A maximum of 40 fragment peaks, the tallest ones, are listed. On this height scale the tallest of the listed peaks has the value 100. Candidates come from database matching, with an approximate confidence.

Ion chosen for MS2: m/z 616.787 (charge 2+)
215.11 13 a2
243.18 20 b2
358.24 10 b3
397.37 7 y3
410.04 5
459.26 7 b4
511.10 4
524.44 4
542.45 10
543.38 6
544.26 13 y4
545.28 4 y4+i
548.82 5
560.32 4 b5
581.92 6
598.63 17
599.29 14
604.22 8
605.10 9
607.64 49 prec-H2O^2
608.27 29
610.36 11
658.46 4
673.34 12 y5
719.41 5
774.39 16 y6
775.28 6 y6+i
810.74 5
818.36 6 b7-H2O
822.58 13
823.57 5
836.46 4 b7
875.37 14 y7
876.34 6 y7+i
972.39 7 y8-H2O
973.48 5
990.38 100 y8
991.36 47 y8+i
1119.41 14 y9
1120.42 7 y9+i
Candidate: IEDTTEFYSK
Assignment confidence: very high, 99%
Chemical formula: C55H81N11O21
Matched intensity: 69%
Cleavages seen: 7 of 9

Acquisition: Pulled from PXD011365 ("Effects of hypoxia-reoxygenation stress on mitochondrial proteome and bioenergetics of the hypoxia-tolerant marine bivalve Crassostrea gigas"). The sample was obtained from Magallana gigas. Sample conditions: material: gill mitochondria; extract: phosphoprotein-enriched mitochondrial proteins. Digestion enzyme: trypsin. Fragments were measured at unit resolution, so match them within 0.5 m/z.